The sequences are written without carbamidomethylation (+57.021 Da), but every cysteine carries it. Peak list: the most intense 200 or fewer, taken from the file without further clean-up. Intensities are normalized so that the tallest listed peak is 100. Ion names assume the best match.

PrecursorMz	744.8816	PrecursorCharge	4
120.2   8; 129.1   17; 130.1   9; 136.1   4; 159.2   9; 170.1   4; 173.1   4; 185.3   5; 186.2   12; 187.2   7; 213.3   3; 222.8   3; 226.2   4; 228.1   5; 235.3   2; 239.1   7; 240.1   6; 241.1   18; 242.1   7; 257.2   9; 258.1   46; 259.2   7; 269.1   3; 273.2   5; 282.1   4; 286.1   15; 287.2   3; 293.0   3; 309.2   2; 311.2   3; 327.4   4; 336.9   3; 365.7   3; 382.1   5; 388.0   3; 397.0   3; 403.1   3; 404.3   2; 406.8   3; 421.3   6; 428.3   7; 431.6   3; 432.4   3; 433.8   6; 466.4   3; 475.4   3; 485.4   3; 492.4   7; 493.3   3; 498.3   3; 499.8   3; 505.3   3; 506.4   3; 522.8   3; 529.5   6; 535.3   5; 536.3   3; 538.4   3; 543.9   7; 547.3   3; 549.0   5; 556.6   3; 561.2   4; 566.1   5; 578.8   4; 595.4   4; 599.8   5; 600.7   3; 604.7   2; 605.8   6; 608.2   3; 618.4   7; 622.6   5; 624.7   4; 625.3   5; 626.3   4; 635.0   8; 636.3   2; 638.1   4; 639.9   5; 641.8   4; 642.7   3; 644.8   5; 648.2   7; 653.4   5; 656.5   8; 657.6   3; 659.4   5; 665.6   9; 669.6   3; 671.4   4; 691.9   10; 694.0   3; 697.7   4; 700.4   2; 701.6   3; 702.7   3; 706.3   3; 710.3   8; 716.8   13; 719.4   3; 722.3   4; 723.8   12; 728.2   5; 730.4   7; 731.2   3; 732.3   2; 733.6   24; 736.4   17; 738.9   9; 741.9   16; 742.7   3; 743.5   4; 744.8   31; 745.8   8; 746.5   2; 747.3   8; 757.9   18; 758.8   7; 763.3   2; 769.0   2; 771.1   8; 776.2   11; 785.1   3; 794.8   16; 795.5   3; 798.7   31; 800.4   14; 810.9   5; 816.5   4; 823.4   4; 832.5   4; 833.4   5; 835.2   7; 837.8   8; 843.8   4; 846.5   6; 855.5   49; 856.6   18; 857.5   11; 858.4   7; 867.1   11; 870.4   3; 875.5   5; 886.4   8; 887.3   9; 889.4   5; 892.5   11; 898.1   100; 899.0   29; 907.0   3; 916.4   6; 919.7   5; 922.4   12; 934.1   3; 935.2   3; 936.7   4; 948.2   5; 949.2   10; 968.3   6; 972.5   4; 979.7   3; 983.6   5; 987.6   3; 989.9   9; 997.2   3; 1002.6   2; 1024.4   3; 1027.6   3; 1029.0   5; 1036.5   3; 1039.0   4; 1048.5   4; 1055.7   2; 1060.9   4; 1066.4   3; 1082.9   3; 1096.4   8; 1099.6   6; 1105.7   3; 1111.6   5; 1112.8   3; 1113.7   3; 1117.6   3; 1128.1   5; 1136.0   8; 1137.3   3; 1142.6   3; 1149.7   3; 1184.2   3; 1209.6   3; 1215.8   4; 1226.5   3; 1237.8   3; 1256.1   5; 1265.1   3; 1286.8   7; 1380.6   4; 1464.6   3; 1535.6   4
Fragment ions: imm Y (136.1), imm W (159.2), y2-17 (257.2), a2 (258.1), b2 (286.1), b9^2 (635.0), b5 (706.3), y15^2 (741.9), y21^3 (757.9), b12^2 (776.2), y16^2 (798.7), y22^3 (800.4), y9 (855.5), y9 13C (856.6), y24^3 (898.1), y10 (983.6), y11 (1111.6), y11 13C (1112.8)
Call: WVYEQYDHFILGNTVQKPGGDAAIVR (prob. 0.99)
Theoretical neutral mass: 2975.4930 Da | Error: +1.4 ppm | Intensity explained: 27% | Backbone bonds with an ion: 10 of 25 | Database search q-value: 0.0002 | Protein: Phosphoribosylformylglycinamidine synthase subunit PurL (purL, A0AAX3WEU2) | Location: 418-443 | Species: Methylorubrum extorquens

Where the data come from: This one is from Methylorubrum extorquens PA1. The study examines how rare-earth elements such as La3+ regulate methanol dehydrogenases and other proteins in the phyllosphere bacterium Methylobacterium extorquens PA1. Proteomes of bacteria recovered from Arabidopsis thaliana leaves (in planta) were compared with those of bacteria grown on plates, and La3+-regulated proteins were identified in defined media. Recorded for this sample: strain: PA1; material: bacterial cells; setting: in planta (Arabidopsis thaliana phyllosphere). The proteins underwent trypsin digestion. Run on Orbitrap Fusion, fragmented with HCD. Fragment masses are of low resolution, good to about 0.5 m/z.